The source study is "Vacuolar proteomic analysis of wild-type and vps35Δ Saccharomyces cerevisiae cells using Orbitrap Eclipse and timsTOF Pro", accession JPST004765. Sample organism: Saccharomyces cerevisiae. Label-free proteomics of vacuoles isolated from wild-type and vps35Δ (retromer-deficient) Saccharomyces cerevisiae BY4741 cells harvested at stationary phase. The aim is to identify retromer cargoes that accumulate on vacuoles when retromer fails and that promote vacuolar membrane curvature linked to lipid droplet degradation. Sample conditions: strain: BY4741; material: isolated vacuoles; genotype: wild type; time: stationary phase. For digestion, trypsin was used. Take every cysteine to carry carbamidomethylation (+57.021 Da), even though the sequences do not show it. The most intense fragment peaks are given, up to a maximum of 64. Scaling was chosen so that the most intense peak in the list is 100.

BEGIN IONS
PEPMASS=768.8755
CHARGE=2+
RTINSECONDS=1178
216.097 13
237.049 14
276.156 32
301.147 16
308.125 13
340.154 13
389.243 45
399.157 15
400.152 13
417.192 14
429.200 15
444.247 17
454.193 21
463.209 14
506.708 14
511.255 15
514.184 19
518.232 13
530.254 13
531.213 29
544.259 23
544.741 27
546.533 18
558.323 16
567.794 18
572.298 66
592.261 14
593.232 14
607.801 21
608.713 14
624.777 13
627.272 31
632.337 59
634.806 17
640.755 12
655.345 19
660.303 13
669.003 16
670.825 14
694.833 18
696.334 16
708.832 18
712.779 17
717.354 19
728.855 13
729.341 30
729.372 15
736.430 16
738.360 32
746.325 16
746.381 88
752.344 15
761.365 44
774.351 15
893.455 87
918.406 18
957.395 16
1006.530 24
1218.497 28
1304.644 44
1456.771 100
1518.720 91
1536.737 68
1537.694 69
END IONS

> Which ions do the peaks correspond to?
  216.097 b2
  276.156 y2
  389.243 y3
  399.157 b4-H2O
  514.184 b5-NH3
  531.213 b5
  627.272 b6-NH3
  632.337 y5
  746.381 y6
  774.351 b7-NH3
  893.455 y7
  1006.530 y8
  1536.737 p

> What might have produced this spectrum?
NTNSNLFNGWIEK (0.99)

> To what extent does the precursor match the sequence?
The mass error is -0.3 ppm, as the calculated m/z is 768.8757.

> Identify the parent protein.
Dipeptidyl aminopeptidase A (STE13, P33894), residues 479 to 491.

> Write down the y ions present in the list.
y2, y3, y5, y6, y7 and y8.

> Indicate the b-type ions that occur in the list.
b2 and b5.